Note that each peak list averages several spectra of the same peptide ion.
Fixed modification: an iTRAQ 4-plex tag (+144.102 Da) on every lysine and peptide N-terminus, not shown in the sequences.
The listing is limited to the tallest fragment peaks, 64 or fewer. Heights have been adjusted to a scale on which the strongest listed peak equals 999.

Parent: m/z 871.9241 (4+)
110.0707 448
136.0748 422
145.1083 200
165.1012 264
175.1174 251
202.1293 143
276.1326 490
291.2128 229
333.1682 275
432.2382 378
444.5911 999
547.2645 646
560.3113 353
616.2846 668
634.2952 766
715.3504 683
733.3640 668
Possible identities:
#1 GMVDSVFQAPM(ox)GTGTHHAVLSSYEYVSQGLR 0.90
Bonds covered: 8 of 30; Protein match: Ribulose bisphosphate carboxylase/oxygenase activase, chloroplastic (RCA, P10896); Organism: Arabidopsis thaliana; Residues whose order the peaks leave open: F7-V26, S27-L30
Identified fragments:
* 110.0707 = imm H
* 136.0748 = imm Y
* 145.1083 = tag ion
* 175.1174 = y1
* 202.1293 = b1
* 276.1326 = int. FQ
* 333.1682 = b2
* 432.2382 = b3
* 547.2645 = b4
* 560.3113 = y5
* 616.2846 = b5-H2O
* 634.2952 = b5
* 715.3504 = b6-H2O
* 733.3640 = b6

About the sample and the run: The sample is from Arabidopsis thaliana. Peptides were fragmented with HCD.